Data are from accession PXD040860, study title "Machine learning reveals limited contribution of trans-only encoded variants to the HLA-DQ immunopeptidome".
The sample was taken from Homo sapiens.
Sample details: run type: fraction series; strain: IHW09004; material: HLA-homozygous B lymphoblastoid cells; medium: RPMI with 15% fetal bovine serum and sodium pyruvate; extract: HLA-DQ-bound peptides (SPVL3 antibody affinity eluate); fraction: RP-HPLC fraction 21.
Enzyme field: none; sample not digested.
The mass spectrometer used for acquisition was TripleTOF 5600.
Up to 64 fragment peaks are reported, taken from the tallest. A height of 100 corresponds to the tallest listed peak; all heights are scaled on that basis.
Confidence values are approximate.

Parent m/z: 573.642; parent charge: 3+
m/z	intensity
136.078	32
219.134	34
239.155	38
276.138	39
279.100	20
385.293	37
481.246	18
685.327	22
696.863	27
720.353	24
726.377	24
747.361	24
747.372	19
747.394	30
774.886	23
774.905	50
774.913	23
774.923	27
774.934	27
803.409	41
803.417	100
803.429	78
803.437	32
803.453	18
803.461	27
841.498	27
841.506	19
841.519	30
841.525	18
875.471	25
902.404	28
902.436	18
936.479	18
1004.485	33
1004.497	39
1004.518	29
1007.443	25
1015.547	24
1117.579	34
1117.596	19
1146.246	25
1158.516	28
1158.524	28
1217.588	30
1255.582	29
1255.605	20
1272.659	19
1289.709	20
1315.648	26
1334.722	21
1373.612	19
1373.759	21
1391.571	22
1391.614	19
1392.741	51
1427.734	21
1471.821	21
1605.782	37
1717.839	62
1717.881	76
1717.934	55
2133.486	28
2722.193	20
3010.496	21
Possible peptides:
* LGGVFQLEKGDRLSAE | 90%
Modified residues: none
Formula: C75H123N21O25
Monoisotopic mass: 1717.8999 Da
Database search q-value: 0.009
From protein: Tumor necrosis factor (TNF, P01375)
Taxon: Homo sapiens
Observed mass: 1717.904 Da
Order not shown by the fragments: G3-V4, F5-Q6, G10-E16
Fragment ions:
696.863,y12^2
747.361,y7
774.905,y14^2
803.417,y15^2
875.471,y8
1004.497,y9
1117.579,y10